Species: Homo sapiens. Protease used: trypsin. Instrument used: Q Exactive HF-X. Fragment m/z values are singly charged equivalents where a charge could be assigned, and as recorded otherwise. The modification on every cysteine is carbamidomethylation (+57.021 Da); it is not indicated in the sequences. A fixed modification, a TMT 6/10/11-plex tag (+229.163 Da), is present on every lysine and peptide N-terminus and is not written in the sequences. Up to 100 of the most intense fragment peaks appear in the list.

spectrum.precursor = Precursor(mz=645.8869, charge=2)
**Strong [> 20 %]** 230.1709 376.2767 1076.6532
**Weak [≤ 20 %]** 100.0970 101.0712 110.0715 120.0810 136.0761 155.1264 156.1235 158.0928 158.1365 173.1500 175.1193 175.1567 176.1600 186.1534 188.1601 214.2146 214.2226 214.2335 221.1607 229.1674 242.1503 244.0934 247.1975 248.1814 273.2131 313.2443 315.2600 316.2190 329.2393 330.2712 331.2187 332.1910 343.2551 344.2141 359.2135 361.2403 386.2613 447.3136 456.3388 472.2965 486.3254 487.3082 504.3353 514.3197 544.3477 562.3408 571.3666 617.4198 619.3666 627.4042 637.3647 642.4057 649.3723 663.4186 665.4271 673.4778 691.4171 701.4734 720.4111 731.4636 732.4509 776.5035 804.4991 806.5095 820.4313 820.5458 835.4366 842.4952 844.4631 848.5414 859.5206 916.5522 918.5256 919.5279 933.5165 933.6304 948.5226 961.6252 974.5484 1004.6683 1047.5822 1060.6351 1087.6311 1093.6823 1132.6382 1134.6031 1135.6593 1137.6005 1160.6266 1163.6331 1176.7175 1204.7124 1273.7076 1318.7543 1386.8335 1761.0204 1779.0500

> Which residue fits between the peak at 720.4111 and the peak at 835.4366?
A difference of 115.0255 is observed; it matches aspartate (D), residue mass 115.0269.

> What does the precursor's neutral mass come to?
First m/z − 1.00728, then × 2: 1289.759 Da.

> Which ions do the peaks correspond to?
376.2767 y1 +K
447.3136 y2 +A
562.3408 y3 +D
649.3723 y4 +S
720.4111 y5 +A
835.4366 y6 +D
948.5226 y7 +L
343.2551 b1 +L
456.3388 b2 +L
571.3666 b3 +D
642.4057 b4 +A
844.4631 b6 +SD
315.2600 a1
230.1709 tag ion

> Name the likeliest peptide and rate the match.
#1 LLDASDAK [confident]

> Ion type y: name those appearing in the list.
y1, y2, y3, y4, y5, y6 and y7.

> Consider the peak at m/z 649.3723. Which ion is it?
For m/z 649.3723, the assignment is y4: the last 4 residues (SDAK), charge 1+.

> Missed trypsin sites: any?
No, none.

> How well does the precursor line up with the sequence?
We calculate m/z 645.8871, so the error is -0.3 ppm.